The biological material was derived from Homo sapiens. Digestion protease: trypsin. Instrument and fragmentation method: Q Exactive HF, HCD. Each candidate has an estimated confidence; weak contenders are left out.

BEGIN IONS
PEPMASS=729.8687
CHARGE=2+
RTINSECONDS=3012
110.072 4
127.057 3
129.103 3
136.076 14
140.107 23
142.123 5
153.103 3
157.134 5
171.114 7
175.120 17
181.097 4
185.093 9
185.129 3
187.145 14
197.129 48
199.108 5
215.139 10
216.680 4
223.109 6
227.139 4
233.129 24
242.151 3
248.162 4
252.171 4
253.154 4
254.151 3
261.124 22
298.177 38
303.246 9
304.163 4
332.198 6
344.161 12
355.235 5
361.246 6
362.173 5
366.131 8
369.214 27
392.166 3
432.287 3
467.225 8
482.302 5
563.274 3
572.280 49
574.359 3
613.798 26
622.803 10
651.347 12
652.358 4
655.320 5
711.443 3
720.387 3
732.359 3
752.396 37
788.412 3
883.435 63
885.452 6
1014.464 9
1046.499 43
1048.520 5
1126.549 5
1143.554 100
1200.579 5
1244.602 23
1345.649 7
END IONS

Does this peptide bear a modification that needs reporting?
Yes, record propionylation on K8.

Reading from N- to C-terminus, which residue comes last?
Arginine, written R.

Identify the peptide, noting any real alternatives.
ITTPYMTK(prop)YER [90%]

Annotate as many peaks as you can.
y8 1143.554, y6 883.435, y8^2 572.280, b2-18 197.129, y7 1046.499, b3-18 298.177, y5 752.396, y9-18^2 613.798, PY-28 internal 233.129, y9 1244.602, PY internal 261.124, y1 175.120, imm. Y 136.076, a2 187.145, TPY-18 internal 344.161, y4 651.347, y9^2 622.803, b2 215.139, y3 467.225, y10 1345.649, TP-28 internal 171.114, TPY internal 362.173, TP internal 199.108, y2 304.163, TP-18 internal 181.097, y8-18^2 563.274, PYM internal 392.166

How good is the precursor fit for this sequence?
m/z (calc) = 729.8685; error = +0.3 ppm.